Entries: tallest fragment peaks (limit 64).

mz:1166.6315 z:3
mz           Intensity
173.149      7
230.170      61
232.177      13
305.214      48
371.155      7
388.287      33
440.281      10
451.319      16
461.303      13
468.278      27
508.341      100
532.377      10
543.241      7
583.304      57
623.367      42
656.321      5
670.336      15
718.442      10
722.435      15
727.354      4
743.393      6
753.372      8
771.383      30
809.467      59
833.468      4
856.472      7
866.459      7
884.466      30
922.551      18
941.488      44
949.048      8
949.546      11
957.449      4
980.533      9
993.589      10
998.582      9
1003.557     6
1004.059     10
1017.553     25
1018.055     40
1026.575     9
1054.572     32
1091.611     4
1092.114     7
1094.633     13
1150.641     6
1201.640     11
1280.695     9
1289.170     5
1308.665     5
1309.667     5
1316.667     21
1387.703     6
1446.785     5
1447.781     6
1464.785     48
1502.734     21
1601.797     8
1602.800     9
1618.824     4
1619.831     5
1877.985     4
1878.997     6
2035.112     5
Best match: (tmtpro)-YDSTLGIFDADVK(tmtpro)PSGETAISVDGK(tmtpro), secure
Formula: C137[13C]21H252N30[15N]6O51
Calculated monoisotopic mass: 3496.8759 Da
Error: -0.9 ppm
Bond coverage: 22 of 24
Neutral mass: 3496.873 Da
Fragment matches: 305.214 tag ion | 371.155 int PSGE | 440.281 a1 | 451.319 y1 | 468.278 b1 | 508.341 y2 | 532.377 int VK(tmtpro) | 543.241 int PSGETA | 583.304 b2 | 623.367 y3 | 670.336 b3 | 718.442 int ADVK(tmtpro) | 722.435 y4 | 743.393 a4 | 753.372 b4-H2O | 771.383 b4 | 809.467 y5 | 856.472 a5 | 866.459 b5-H2O | 884.466 b5 | 922.551 y6 | 941.488 b6 | 949.048 y13^2+ | 949.546 y13^2+ 13C | 993.589 y7 | 998.582 y14^2+ | 1017.553 b13^2+ | 1018.055 b13^2+ 13C | 1026.575 a7 | 1054.572 b7 | 1091.611 y16^2+ | 1092.114 y16^2+ 13C | 1094.633 y8 | 1201.640 b8 | 1280.695 y10 | 1316.667 b9 | 1387.703 b10 | 1446.785 y12-H2O | 1447.781 y12-H2O 13C | 1464.785 y12 | 1502.734 b11 | 1601.797 b12 | 1602.800 b12 13C

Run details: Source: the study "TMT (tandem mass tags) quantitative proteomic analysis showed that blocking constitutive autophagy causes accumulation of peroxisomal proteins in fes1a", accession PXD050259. Species of origin: Arabidopsis thaliana. Protease used: trypsin. Instrument used: Q Exactive HF. Fragmentation used: HCD.